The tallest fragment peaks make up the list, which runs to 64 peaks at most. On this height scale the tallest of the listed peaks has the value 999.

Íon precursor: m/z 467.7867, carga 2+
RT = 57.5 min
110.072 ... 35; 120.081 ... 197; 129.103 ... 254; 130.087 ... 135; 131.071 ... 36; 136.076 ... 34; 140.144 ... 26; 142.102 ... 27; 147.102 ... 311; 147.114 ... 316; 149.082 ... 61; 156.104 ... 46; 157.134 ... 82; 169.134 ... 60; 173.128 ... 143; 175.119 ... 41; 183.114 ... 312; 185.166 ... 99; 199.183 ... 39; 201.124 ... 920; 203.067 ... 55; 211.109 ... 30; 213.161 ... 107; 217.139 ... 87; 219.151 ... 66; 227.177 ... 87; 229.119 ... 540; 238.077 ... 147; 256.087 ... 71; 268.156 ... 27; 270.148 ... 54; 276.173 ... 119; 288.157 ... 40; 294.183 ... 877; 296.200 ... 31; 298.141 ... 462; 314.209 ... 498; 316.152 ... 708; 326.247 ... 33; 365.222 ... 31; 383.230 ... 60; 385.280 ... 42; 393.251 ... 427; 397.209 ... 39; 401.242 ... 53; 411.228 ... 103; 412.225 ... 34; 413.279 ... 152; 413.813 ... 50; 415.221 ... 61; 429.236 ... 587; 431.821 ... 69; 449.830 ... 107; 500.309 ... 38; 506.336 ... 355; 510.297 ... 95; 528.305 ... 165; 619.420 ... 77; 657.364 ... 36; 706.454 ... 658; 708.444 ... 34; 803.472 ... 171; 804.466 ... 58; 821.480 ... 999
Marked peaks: 147.114 = y1; 294.183 = y2; 393.251 = y3; 506.336 = y4; 619.420 = y5; 706.454 = y6; 821.480 = y7; 229.119 = b2; 316.152 = b3; 429.236 = b4; 129.103 = y1-H2O; 130.087 = y1-NH3; 276.173 = y2-H2O; 803.472 = y7-H2O; 211.109 = b2-H2O; 298.141 = b3-H2O; 411.228 = b4-H2O; 201.124 = a2; 288.157 = a3; 401.242 = a4; 185.166 = int. LV-CO; 199.183 = int. IL-CO; 203.067 = int. DS; 213.161 = int. LV; 227.177 = int. IL; 296.200 = int. SIL-H2O; 314.209 = int. SIL; 326.247 = int. ILV; 413.279 = int. SILV; 120.081 = immonium F
Candidate peptides:
1. IDSILVFK (confidence 99%)
Modifications: none
Share of listed intensity explained: 78%
Cleavages seen: 7 of 7
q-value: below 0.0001
Organism: Saccharomyces cerevisiae
Order taken from the database: none

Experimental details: In terms of species, the sample is from Saccharomyces cerevisiae. Recorded for this sample: material: mitochondria; genotype: wild type; method: Orbitrap Exploris 480, DDA positive mode. Enzyme: trypsin. Note that fragmentation was by HCD.